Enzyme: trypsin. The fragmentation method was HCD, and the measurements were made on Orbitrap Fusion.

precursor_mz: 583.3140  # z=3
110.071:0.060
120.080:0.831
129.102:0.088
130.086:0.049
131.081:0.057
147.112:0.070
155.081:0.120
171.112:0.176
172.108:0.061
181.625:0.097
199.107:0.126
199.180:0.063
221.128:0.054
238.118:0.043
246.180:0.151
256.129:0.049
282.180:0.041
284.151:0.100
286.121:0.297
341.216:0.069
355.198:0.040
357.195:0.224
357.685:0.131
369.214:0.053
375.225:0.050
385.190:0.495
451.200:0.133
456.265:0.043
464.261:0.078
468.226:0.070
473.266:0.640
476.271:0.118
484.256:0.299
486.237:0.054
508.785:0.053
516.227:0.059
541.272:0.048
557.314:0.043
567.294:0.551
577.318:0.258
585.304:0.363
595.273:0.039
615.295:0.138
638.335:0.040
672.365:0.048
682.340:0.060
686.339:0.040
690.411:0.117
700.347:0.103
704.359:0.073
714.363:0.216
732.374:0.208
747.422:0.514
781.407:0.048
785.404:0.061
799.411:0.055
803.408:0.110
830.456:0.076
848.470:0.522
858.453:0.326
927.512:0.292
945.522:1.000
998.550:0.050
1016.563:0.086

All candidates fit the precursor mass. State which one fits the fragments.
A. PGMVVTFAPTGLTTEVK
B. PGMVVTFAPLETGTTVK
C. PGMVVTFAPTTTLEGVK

Candidate A.

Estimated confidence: very strong, 99%
Marked peaks: 945.522 y9, 120.080 F immonium, 473.266 y9^2, 567.294 b6-18, 848.470 y8, 747.422 y7, 385.190 b4, 585.304 b6, 484.256 b5, 286.121 b3, 927.512 y9-18, 577.318 y5, 357.195 a4, 714.363 b7-18, 732.374 b7, 171.112 int GL, 246.180 y2, 199.107 int PT, 155.081 b2, 476.271 y4, 803.408 b8, 129.102 y1-18, 1016.563 y10, 464.261 y9-18^2, 830.456 y8-18, 147.112 y1, 785.404 b8-18, 369.214 int PTGL, 508.785 y10^2, 375.225 y3, 998.550 y10-18, 130.086 y1-17, 256.129 int PTG, 238.118 int PTG-18, 456.265 a5, 557.314 a6